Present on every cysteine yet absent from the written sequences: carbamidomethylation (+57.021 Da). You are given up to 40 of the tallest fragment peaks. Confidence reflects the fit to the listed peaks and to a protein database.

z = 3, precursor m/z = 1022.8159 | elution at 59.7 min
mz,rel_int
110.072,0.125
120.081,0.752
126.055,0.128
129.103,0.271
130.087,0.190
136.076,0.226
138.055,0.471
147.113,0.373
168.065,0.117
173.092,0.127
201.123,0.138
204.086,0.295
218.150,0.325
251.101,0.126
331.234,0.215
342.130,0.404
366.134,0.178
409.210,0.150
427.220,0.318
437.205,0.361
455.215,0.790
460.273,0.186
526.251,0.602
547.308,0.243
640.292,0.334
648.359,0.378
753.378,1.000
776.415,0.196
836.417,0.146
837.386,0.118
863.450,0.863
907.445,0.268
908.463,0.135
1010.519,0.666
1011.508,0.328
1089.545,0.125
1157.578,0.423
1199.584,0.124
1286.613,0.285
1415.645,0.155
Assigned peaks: 753.378 is b7, 863.450 is y8, 455.215 is b4, 120.081 is F immonium, 1010.519 is y9, 526.251 is b5, 1157.578 is y10, 342.130 is b3, 648.359 is y6, 147.113 is y1, 437.205 is b4-H2O, 640.292 is b6, 218.150 is y2, 427.220 is a4, 1286.613 is y11, 129.103 is y1-H2O, 907.445 is b9-H2O, 547.308 is y5, 136.076 is Y immonium, 331.234 is y3, 776.415 is y7, 130.087 is y1-NH3, 460.273 is y4, 836.417 is b8-H2O, 201.123 is y2-NH3, 173.092 is int. TA, 251.101 is int. SY
Shortlist:
#1 (-17.03)-QETLANITAVSYDFDEEFFSQTSELAK: secure
PTMs: cyclisation to pyroglutamate on the N-terminus; Molecular formula: C137H200N30O50; Error: +7.5 ppm; Explained intensity: 81%; Backbone bonds with an ion: 16 of 26; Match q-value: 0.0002; Taxon: Homo sapiens; Precursor neutral mass: 3065.426 Da; Order taken from the database: Q1-T3, T8-E16

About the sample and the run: The sample was obtained from Homo sapiens. Digestion: trypsin. The instrument was LTQ Orbitrap, and the fragmentation method was HCD.